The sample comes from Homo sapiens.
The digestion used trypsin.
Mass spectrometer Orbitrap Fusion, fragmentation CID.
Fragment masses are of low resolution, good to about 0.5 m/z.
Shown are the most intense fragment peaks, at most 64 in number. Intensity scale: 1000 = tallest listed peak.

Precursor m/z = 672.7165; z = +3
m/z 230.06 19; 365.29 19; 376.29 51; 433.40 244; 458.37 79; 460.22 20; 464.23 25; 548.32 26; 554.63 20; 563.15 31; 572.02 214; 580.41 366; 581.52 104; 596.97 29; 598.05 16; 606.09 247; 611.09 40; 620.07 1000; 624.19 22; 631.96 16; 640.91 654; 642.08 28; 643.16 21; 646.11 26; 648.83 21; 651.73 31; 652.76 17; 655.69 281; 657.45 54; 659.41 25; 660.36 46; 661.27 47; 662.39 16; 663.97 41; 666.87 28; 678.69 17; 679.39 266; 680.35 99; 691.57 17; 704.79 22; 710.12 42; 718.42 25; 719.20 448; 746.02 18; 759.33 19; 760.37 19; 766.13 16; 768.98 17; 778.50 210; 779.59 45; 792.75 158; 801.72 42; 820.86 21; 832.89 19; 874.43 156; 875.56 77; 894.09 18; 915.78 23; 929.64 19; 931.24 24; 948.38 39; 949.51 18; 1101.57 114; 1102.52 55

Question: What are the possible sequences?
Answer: [+229.1629]-TEWLDGK[+42.0106]HVVFGK[+229.1629] (0.99)

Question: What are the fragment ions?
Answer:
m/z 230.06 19 ?; 365.29 19 ?; 376.29 51 y1; 433.40 244 y2; 458.37 79 y6^2; 460.22 20 b2; 464.23 25 ?; 548.32 26 ?; 554.63 20 ?; 563.15 31 ?; 572.02 214 y8^2; 580.41 366 y3; 581.52 104 y3+i; 596.97 29 ?; 598.05 16 ?; 606.09 247 ?; 611.09 40 ?; 620.07 1000 b8^2; 624.19 22 ?; 631.96 16 ?; 640.91 654 ?; 642.08 28 ?; 643.16 21 ?; 646.11 26 ?; 648.83 21 ?; 651.73 31 ?; 652.76 17 ?; 655.69 281 ?; 657.45 54 ?; 659.41 25 ?; 660.36 46 b9-18^2; 661.27 47 ?; 662.39 16 ?; 663.97 41 ?; 666.87 28 ?; 678.69 17 ?; 679.39 266 y4; 680.35 99 y4+i; 691.57 17 ?; 704.79 22 ?; 710.12 42 ?; 718.42 25 ?; 719.20 448 b10^2; 746.02 18 ?; 759.33 19 ?; 760.37 19 ?; 766.13 16 ?; 768.98 17 ?; 778.50 210 y5; 779.59 45 y5+i; 792.75 158 b11^2; 801.72 42 ?; 820.86 21 b12^2; 832.89 19 ?; 874.43 156 b5; 875.56 77 b5+i; 894.09 18 ?; 915.78 23 ?; 929.64 19 ?; 931.24 24 ?; 948.38 39 ?; 949.51 18 ?; 1101.57 114 b7; 1102.52 55 b7+i

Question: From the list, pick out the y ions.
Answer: y1, y2, y3, y4, y5, y6 and y8.

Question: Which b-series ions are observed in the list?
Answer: b2, b5, b7, b8, b10, b11 and b12.

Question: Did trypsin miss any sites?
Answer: None were missed.

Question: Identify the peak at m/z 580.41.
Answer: Peak m/z 580.41 -> y3: the last 3 residues (FGK), charge 1+.